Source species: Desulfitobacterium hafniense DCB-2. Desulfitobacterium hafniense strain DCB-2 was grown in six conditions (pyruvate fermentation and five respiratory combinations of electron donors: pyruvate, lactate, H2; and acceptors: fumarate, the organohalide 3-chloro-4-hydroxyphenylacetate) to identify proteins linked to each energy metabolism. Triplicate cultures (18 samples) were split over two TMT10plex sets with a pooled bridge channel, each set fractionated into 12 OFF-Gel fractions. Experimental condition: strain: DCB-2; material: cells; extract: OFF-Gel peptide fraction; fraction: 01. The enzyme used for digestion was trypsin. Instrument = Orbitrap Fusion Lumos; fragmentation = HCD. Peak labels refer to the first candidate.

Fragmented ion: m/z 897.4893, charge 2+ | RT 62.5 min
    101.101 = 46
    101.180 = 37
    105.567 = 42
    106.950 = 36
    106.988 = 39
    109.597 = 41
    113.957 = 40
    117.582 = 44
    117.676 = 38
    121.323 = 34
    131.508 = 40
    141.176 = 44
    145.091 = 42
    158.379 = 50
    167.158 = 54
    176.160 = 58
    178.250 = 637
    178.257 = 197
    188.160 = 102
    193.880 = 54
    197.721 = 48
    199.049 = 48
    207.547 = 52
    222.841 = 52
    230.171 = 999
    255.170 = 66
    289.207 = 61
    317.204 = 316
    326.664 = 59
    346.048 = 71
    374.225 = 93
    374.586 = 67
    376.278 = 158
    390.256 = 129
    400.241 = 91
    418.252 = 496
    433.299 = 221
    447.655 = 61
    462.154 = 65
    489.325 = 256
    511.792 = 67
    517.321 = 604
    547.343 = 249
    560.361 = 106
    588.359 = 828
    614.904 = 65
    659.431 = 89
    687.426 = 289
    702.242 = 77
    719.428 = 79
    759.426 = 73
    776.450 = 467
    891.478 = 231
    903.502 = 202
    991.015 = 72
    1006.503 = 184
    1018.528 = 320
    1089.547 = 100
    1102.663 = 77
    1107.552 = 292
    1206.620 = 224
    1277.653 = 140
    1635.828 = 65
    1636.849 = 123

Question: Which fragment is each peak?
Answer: 376.278 y1 +K[+229.1629], 433.299 y2 +G, 547.343 y3 +N, 719.428 y5 +TA, 776.450 y6 +G, 891.478 y7 +D, 1006.503 y8 +D, 1107.552 y9 +T, 1206.620 y10 +V, 1277.653 y11 +A, 317.204 b1 +[+229.1629]-S, 418.252 b2 +T, 517.321 b3 +V, 588.359 b4 +A, 687.426 b5 +V, 903.502 b7 +TD, 1018.528 b8 +D, 759.426 y6-NH3, 1089.547 y9-H2O, 400.241 b2-H2O, 289.207 a1, 390.256 a2, 489.325 a3, 560.361 a4, 659.431 a5, 230.171 whole tag

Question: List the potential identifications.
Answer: [+229.1629]-STVAVTDDGTANGK[+229.1629] [99%]

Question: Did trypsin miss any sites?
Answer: The peptide contains none.

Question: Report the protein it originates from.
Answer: IMP dehydrogenase (Dhaf_3214, B8G1I1), residues 129 to 142.

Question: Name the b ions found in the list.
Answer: b1, b2, b3, b4, b5, b7 and b8.